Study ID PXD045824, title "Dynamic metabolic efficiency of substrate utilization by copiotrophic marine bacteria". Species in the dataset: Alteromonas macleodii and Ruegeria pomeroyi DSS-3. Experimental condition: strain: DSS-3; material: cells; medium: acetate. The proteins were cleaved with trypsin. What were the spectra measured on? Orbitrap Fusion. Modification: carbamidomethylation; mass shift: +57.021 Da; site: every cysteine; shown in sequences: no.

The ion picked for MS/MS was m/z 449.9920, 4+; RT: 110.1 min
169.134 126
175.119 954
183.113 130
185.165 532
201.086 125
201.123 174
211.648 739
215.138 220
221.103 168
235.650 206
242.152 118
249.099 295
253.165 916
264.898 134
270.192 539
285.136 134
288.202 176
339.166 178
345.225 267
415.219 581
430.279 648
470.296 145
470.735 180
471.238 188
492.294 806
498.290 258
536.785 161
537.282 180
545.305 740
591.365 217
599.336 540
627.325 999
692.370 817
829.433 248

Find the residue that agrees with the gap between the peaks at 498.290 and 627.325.
Gap of 129.035 observed, consistent with residue mass 129.043 for glutamate (E).

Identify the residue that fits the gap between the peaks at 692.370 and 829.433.
The two peaks differ by 137.063; this matches histidine (H), residue mass 137.059.

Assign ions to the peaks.
y1+ (175.119); b2-NH3+ (253.165); b2+ (270.192); internal-HF (285.136); y7++ (415.219); y4+ (430.279); y8-H2O++ (470.735); y8-H2O++ isotope (471.238); b4+ (498.290); y5+ (545.305); a5+ (599.336); b5+ (627.325); y6+ (692.370); y7+ (829.433)

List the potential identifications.
LRPMEVIEHFDGVVR, 99%

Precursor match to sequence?
Theoretical m/z = 449.9924, thus error = -0.8 ppm.